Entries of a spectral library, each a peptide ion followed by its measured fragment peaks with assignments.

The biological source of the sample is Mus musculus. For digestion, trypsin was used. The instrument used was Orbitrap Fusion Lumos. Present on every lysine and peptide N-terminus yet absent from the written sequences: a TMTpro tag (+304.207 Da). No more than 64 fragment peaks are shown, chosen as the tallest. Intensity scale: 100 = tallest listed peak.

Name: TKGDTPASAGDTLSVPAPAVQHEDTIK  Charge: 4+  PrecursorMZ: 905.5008
1609.88; 100 (b11)
1010.61; 66 (b4)
1893.02; 60 (b14-H2O)
451.32; 50 (y1)
1441.80; 50 (y10)
1046.58; 46 (y6)
1111.66; 39 (b5)
1710.92; 39 (b12)
909.52; 34 (y5)
1279.75; 30 (b7)
780.48; 27 (y4)
665.45; 25 (y3)
1437.82; 25 (b9)
169.10; 25 (int(PA))
1911.03; 24 (b14)
1692.90; 21 (b12-H2O)
1366.78; 19 (b8)
1992.09; 19 (b15-H2O)
1824.00; 19 (b13)
564.40; 17 (y2)
337.19; 16 (int(PAPA))
1157.61; 14 (y7-NH3)
268.17; 13 (int(VPA))
230.17; 12
1174.64; 12 (y7)
396.22; 12 (int(PAVQ))
1348.77; 12 (b8-H2O)
1419.81; 11 (b9-H2O)
110.07; 11 (imm(H))
1156.63; 10 (y7-H2O)
436.26; 10 (int(PAPAV))
305.21; 10 (intact tag)
418.30; 9
1805.99; 9 (b13-H2O)
1273.70; 9 (y8)
141.10; 9 (int(PA-CO))
1666.91; 9
2010.10; 9 (b15)
1494.84; 8 (b10)
1449.75; 8
1796.00; 8 (y14)
531.38; 8
945.44; 7
702.49; 7
267.11; 6 (int(HE))
564.31; 6 (int(PAPAVQ))
662.33; 6 (int(PAVQHE))
233.18; 6
1159.58; 6
1875.01; 6
499.21; 5 (int(PASAGD))
1591.86; 5 (b11-H2O)
249.10; 5 (int(HE-H2O))
955.53; 5
1067.64; 5
406.26; 5 (b1)
408.26; 5
1512.85; 5
600.26; 4
388.29; 4
588.40; 4
1424.78; 4 (y10-NH3)
830.42; 4
266.15; 4 (int(PAP))
Chance of being right: 99%

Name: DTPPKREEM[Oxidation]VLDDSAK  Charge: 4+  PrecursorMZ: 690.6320
672.41; 100
2695.51; 50
2535.37; 34
451.32; 27 (y1)
420.24; 26 (b1)
609.39; 21 (y3)
724.42; 16 (y4)
2598.37; 15
845.46; 14
1972.10; 13 (b12-CH4SO)
522.36; 13 (y2)
2151.12; 12 (b13)
230.17; 11
2087.13; 11 (b13-CH4SO)
839.44; 10 (y5)
2276.27; 9 (y15-CH4SO)
388.29; 9
1346.76; 9
2742.50; 9
2373.23; 8
633.37; 8
305.21; 8 (intact tag)
521.29; 8 (b2)
355.17; 8
905.52; 7
654.40; 7
336.22; 7
2340.28; 7 (y15)
952.52; 7 (y6)
511.97; 7
2036.09; 6 (b12)
323.22; 6
514.78; 6
851.40; 6
862.13; 6
1061.07; 6
149.22; 6
822.12; 6
906.49; 6
2677.51; 6
653.12; 5
957.00; 5
1220.13; 5
837.13; 5
1223.63; 5
1143.60; 5
1182.12; 5
1219.60; 5
625.71; 5
594.01; 5
963.50; 5
1178.45; 5
1689.98; 5
1921.05; 4 (b11)
573.33; 4
2356.22; 4
643.90; 4
1109.09; 4
818.45; 4
1713.50; 4
832.12; 4
841.13; 4
232.18; 4
813.44; 4
Chance of being right: 99%

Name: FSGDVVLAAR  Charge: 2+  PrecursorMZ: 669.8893
1178.63; 100
628.41; 48 (y6)
535.32; 43
599.32; 41
606.36; 39
1177.63; 36
909.50; 27 (b6)
452.25; 26
810.43; 26 (b5)
711.36; 26 (b4)
578.36; 25
175.12; 23 (y1)
571.32; 18
388.25; 18
642.36; 16
887.49; 14 (y9)
507.32; 13
230.17; 10
305.21; 10 (intact tag)
452.28; 9 (b1)
1160.61; 9
1022.58; 7 (b7)
1109.60; 6
1034.56; 5
1106.59; 5
233.18; 5
300.17; 5 (y3-NH3)
1206.63; 5
229.13; 5 (y2-NH3)
800.46; 5 (y8)
424.29; 5 (a1)
317.19; 4 (y3)
430.28; 4 (y4)
360.26; 4
158.09; 4 (y1-NH3)
246.16; 4 (y2)
1093.62; 3 (b8)
1320.76; 3
451.32; 3
529.35; 3 (y5)
413.25; 3 (y4-NH3)
662.37; 3
775.45; 3
232.18; 2
564.40; 2
458.23; 2
392.25; 2
539.32; 2 (b2)
726.42; 2 (y7-NH3)
359.16; 2 (int(SGDV))
534.34; 2
743.44; 2 (y7)
692.32; 2
1091.58; 2
112.09; 2 (imm(R-NH3))
404.28; 2
116.07; 1
1205.63; 1
505.33; 1
579.33; 1
260.09; 1 (int(SGD))
596.34; 1 (b3)
935.57; 1
650.30; 1
Chance of being right: 99%

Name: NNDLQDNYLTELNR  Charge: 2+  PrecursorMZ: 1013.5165
1022.52; 100 (y8)
272.17; 71
1378.69; 71 (y11)
1864.86; 58
404.28; 54
2007.98; 50
648.32; 49 (b3)
1281.60; 40 (b8)
645.28; 39
175.12; 39 (y1)
1622.74; 38
1434.67; 29
230.17; 27
402.24; 27 (y3)
1118.52; 26 (b7)
401.21; 25
305.21; 25 (intact tag)
376.29; 23
419.26; 21 (b1)
312.15; 20
533.30; 19 (b2)
284.12; 19
1137.54; 18 (y9)
761.41; 18 (b4)
632.33; 18 (y5)
1493.71; 18 (y12)
1467.68; 18
1211.56; 17
1265.60; 17 (y10)
1373.62; 17
169.13; 16
451.32; 16
1607.76; 16 (y13)
369.17; 16
1796.85; 16
136.07; 16 (imm(Y))
255.14; 15
1847.85; 15
592.36; 15
889.46; 14 (b5)
233.18; 14
1096.53; 14
908.48; 14 (y7)
199.11; 14
1324.64; 13
385.22; 13 (y3-NH3)
1521.69; 13
1401.63; 12
1339.61; 12
1602.71; 12
155.08; 11
1545.67; 11
1202.54; 11
505.33; 11
447.18; 10
861.49; 10
289.16; 10 (y2)
390.16; 10
1527.66; 9
983.45; 9
1330.60; 9
987.47; 9 (b6-NH3)
1624.78; 9 (b11)
1394.66; 9
Chance of being right: 99%